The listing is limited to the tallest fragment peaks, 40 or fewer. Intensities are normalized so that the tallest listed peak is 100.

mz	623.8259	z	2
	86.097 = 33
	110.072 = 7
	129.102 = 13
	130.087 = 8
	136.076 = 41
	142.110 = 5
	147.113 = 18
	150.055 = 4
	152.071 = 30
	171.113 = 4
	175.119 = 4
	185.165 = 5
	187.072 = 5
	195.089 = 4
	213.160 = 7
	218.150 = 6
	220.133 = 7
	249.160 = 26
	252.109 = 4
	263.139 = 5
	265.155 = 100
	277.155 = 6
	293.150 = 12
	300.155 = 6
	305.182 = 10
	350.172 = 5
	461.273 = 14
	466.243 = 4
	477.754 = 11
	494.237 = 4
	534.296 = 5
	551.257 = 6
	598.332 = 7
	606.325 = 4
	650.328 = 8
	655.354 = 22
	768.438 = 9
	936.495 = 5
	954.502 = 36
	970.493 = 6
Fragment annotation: none
Leading candidate: not identified
Observed mass: 1245.637 Da

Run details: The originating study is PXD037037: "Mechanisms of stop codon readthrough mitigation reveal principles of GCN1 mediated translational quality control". The study's record names Caenorhabditis elegans and Homo sapiens. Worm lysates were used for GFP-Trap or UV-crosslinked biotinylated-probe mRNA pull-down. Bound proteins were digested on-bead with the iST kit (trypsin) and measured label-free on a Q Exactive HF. Protein digestion was performed with trypsin. Recorded with HCD fragmentation (instrument: Q Exactive HF).